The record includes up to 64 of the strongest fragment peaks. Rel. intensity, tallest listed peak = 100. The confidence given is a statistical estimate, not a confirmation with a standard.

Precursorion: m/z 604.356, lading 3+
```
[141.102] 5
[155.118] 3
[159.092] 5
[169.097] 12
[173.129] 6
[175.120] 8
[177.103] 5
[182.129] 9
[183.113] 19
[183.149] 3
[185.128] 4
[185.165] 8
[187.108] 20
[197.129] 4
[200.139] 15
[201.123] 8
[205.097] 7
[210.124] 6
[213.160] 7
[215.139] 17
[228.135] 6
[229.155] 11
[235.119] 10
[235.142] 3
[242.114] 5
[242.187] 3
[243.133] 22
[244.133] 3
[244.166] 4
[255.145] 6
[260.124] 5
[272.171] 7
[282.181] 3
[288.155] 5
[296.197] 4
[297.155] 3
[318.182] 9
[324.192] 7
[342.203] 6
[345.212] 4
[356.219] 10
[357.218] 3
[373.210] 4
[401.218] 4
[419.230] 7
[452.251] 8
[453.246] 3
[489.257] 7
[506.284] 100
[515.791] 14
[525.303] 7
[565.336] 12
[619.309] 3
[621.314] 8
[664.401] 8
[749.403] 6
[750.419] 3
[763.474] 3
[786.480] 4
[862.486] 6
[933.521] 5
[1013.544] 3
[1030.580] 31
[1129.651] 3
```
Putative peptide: QVLELVVPALKDPHPR
Estimated probability: 0.99
Formula: C83H139N23O22
Theoretical neutral mass: 1810.0465 Da
Explained intensity: 70%
Protein: Importin subunit beta-3 (MMYC01_207965, A0A175VUR9)
Order not fixed by the main ion series: Q1-V2, L3-V6, P13-H14
Peak assignments: {"175.120": "y1", "272.171": "y2", "506.284": "y4", "621.314": "y5", "749.403": "y6", "862.486": "y7", "933.521": "y8", "1030.580": "y9", "515.791": "y9++", "1129.651": "y10", "565.336": "y10++", "228.135": "b2", "255.145": "y2-NH3", "489.257": "y4-NH3", "1013.544": "y9-NH3", "210.124": "b2-H2O", "324.192": "b3-NH3", "452.251": "b4-H2O", "664.401": "b6-H2O", "763.474": "b7-H2O", "200.139": "a2", "141.102": "internal PA-CO", "169.097": "internal PA", "185.128": "internal AL", "185.165": "internal VL-CO", "197.129": "internal VP", "213.160": "internal VL", "215.139": "internal LE-CO", "235.119": "internal PH", "242.187": "internal LK", "243.133": "internal LE", "282.181": "internal PAL", "296.197": "internal VVP", "342.203": "internal VLE", "356.219": "internal LEL", "525.303": "internal PALKD"}

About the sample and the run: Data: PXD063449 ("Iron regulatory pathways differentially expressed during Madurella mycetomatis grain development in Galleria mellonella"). organism=Madurella mycetomatis. Mycelia grown 7 days in iron-deplete medium, ground in liquid nitrogen, SDS lysis, FASP tryptic digest; 250 ng peptides on Dionex RSLCnano with Q Exactive, 2 h 13 min gradient, Top15 DDA; Proteome Discoverer search. The sample: strain: MM55; material: mycelia; treatment: iron limitation; time: 7 days; medium: iron-deplete yeast nitrogen base with glucose and glutamine, pH 6.5; extract: SDS lysate, FASP tryptic digest. The proteins underwent trypsin digestion. Recorded with HCD fragmentation (instrument: Q Exactive).